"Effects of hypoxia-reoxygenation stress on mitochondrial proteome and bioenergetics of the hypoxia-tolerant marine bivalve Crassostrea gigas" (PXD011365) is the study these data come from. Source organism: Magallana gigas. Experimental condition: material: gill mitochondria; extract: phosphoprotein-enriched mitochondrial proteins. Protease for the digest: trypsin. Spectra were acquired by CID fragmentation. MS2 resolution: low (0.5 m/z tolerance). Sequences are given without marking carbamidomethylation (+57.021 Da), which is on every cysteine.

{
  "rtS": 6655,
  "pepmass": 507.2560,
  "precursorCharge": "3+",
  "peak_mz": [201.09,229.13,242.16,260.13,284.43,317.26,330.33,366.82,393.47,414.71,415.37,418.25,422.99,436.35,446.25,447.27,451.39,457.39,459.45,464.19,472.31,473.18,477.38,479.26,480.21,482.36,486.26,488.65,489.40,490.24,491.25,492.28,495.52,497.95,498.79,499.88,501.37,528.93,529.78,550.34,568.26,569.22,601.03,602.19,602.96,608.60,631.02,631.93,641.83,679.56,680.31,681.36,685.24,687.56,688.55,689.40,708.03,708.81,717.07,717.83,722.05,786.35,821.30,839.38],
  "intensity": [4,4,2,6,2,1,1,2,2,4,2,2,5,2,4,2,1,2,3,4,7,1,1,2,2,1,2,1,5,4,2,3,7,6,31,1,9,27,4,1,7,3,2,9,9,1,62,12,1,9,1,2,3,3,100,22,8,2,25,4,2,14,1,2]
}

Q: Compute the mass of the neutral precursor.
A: It is 1518.746 Da, since (m/z − 1.00728) × 3 gives that value.

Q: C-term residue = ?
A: Lysine, i.e. K.

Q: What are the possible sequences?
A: SGDGFIDFIGQVHK
Estimated confidence: 99%
Alternatives: none found

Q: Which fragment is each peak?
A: [(568.26, "y5"), (414.71, "y7++"), (528.93, "y9++"), (602.19, "y10++"), (631.02, "y11++"), (688.55, "y12++"), (717.07, "y13++"), (260.13, "b3"), (464.19, "b5"), (687.56, "b13++"), (679.56, "y12-H2O++"), (446.25, "b5-H2O"), (501.37, "p-H2O+++"), (569.22, "y5 isotope")]

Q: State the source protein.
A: protein-tyrosine-phosphatase (A0A8W8NZ04), residues 1840 to 1853 (other genes whose proteins hold it: 6).

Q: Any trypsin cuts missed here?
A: Zero missed sites.

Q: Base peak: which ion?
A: mz=688.55; ion=y12++; description=the last 12 residues (DGFIDFIGQVHK), charge 2+